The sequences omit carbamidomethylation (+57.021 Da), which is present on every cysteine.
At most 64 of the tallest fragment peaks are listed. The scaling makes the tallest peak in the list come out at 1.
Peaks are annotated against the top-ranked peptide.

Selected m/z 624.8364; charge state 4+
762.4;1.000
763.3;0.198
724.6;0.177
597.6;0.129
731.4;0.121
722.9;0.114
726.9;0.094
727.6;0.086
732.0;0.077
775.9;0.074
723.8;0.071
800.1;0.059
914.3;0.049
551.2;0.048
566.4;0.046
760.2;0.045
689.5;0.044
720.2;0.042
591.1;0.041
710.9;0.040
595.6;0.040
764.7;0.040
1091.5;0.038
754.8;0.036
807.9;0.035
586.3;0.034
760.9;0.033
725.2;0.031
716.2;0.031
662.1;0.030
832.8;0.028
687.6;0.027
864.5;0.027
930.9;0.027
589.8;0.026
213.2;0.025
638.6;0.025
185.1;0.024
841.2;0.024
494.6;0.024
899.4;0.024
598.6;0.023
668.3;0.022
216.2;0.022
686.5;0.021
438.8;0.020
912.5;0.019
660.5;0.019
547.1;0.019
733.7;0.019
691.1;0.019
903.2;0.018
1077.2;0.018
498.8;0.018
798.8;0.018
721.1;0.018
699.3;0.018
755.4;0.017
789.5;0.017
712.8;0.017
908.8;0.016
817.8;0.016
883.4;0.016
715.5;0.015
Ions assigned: no assignments
Proposed peptide: none found

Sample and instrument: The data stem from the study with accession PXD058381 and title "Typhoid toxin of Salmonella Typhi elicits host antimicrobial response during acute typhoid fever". Organism: Homo sapiens. Experimental condition: material: blood plasma, immunodepleted of 14 abundant proteins. The proteins were cleaved with trypsin. Instrument and fragmentation method: LTQ Orbitrap Elite, CID. Low-resolution MS/MS; allow 0.5 m/z on fragment masses.